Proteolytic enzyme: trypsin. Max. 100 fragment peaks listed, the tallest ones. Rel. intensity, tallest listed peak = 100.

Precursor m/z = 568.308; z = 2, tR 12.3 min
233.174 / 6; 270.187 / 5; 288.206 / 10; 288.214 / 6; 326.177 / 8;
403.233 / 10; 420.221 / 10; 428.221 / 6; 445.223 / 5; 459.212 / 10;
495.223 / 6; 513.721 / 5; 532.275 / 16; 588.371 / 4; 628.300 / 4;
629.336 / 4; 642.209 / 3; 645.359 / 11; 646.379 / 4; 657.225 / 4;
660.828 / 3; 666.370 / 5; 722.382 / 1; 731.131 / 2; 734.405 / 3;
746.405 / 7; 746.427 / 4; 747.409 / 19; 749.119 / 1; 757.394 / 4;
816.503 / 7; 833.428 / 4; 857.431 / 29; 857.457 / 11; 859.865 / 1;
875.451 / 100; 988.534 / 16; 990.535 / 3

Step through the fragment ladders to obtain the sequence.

In neutral form, the 2+ precursor at m/z 568.308 has a mass of 1134.601 Da.

y fragments, read from the C-terminus, starting with one water and one proton (19.018):
y2 288.206: +269.188 = a gap, perhaps L/I + R
y3 403.233: +115.027 = D
y4 532.275: +129.042 = E
y5 645.359: +113.084 = L/I
y6 746.405: +101.046 = T
y7 875.451: +129.046 = E
y8 988.534: +113.083 = L/I
Beyond the last y ion, up to the whole peptide (MH+): 147.07 = F

That gives FLETLED[269.188]; these steps do not settle the rest. Read L as L or I.

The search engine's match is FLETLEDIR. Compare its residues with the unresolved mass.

269.188 Da is IR, whose residues add up to 269.185.
Whole peptide: calculated 1134.592 Da, measured 1134.601.

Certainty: 99%
Fragment ions: 288.21 y2, 403.23 y3, 459.21 int. TLED, 532.28 y4, 645.36 y5, 746.41 y6, 875.45 y7, 988.53 y8